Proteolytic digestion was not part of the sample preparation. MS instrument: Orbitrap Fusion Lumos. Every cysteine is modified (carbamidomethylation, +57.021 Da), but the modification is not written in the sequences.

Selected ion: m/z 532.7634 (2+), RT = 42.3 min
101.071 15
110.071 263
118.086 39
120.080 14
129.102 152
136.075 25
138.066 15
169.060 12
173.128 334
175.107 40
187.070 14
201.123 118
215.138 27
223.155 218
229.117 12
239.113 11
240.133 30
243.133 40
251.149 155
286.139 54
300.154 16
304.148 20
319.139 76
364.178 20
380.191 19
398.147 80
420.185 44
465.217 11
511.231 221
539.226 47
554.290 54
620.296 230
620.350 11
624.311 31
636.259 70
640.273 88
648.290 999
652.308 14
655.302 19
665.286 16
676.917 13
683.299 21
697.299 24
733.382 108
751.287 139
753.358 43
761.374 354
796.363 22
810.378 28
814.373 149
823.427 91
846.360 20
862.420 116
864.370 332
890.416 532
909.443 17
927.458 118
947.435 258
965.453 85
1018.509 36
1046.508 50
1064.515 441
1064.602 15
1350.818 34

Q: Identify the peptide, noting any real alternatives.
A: HIMEHLEGV - secure

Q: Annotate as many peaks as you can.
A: Imm-H = 110.071; y1 = 118.086; int EG-H2O = 169.060; y2 = 175.107; int EG = 187.070; int LE-CO = 215.138; a2 = 223.155; int LE = 243.133; b2 = 251.149; y3-H2O = 286.139; int LEG = 300.154; y3 = 304.148; b3-H2O = 364.178; int EHL = 380.191; int MEH = 398.147; b8-H2O++ = 465.217; b4 = 511.231; y5 = 554.290; a5 = 620.296; b5 = 648.290; a6 = 733.382; b6 = 761.374; y7-H2O = 796.363; y7 = 814.373; a7 = 862.420; b7 = 890.416; y8-H2O = 909.443; y8 = 927.458; b8 = 947.435; p = 1064.515

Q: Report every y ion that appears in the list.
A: y1, y2, y3, y5, y7 and y8.

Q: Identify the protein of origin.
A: Multiple coagulation factor deficiency protein 2 (MCFD2, Q8NI22, Homo sapiens), residues 51 to 59.

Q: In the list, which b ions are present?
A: b2, b4, b5, b6, b7 and b8.

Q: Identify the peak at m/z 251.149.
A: m/z 251.149 corresponds to b2, i.e. the first 2 residues (HI), charge 1+.